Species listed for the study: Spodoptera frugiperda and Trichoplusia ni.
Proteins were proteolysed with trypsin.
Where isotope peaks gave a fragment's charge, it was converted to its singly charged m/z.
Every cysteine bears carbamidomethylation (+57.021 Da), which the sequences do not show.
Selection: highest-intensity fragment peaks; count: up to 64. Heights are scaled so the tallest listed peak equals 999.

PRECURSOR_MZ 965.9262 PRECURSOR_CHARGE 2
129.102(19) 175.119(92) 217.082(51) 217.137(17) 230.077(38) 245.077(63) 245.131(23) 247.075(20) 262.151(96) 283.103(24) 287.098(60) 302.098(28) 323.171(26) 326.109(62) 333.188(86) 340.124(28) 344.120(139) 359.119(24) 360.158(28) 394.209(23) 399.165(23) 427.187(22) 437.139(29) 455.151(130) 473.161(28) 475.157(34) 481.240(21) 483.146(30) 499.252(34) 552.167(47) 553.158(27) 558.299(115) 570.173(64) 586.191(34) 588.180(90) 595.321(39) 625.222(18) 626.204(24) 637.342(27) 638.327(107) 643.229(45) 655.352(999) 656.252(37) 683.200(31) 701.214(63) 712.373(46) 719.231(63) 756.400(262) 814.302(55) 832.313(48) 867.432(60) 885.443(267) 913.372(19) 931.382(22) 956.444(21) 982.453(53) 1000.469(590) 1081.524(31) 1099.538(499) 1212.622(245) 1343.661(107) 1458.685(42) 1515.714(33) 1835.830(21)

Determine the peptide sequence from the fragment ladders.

Charge 2+ and m/z 965.9262 put the neutral mass of the precursor at 1929.838 Da.

Starting from water plus a proton (19.018), the y series reads from the C-terminus:
y1 175.119: +156.101 = R
y2 262.151: +87.032 = S
y3 333.188: +71.037 = A
y5 558.299: +225.111 = a gap (could be P + Q, in either order)
y6 655.352: +97.053 = P
y7 756.400: +101.048 = T
y8 885.443: +129.043 = E
y9 1000.469: +115.026 = D
y10 1099.538: +99.069 = V
y11 1212.622: +113.084 = L/I
y12 1343.661: +131.039 = M
y13 1458.685: +115.024 = D
y14 1515.714: +57.029 = G
Whole peptide (MH+) minus the last y ion: 415.13 = a gap that this step does not resolve

Reading from the N-terminal end, the b series starts at a proton (1.007):
b2 245.077: +244.070 = a gap (could be D + E, or M(+15.99) + P, in either order)
b3 302.098: +57.021 = G
b4 359.119: +57.021 = G
b(n) 473.161: +114.042 = a mass that would fit N, or G + G
b(n) 719.231: +246.070 = a gap (could be D + M, in either order)
b(n) 832.313: +113.082 = L/I
b(n) 931.382: +99.069 = V

b 359.119 plus y 1515.714 differs from the neutral mass plus two protons by 57.02 = G

From these steps alone: [244.070]GGGGDMLVDETP[225.111]ASR. Mass does not tell L from I, so L stands for either.

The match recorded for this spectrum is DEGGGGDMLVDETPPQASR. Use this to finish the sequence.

Gap 244.070 -> DE (244.070)
Gap 225.111 -> PQ (225.111)
The peptide's calculated mass is 1929.837 Da.

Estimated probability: 99%
Interpreted peaks: 175.119 is y1 | 262.151 is y2 | 333.188 is y3 | 558.299 is y5 | 655.352 is y6 | 756.400 is y7 | 885.443 is y8 | 1000.469 is y9 | 1099.538 is y10 | 1212.622 is y11 | 1343.661 is y12 | 1458.685 is y13 | 1515.714 is y14 | 245.077 is b2 | 302.098 is b3 | 359.119 is b4 | 473.161 is b6 | 719.231 is b8 | 832.313 is b9 | 931.382 is b10 | 637.342 is y6-H2O | 638.327 is y6-NH3 | 867.432 is y8-H2O | 982.453 is y9-H2O | 1081.524 is y10-H2O | 455.151 is b6-H2O | 701.214 is b8-H2O | 814.302 is b9-H2O | 913.372 is b10-H2O | 217.082 is a2 | 217.137 is int. ML-CO | 230.077 is int. GGD | 245.131 is int. ML | 247.075 is int. DM | 287.098 is int. GGGD | 323.171 is int. PPQ | 360.158 is int. DML | 394.209 is int. PPQA | 481.240 is int. PPQAS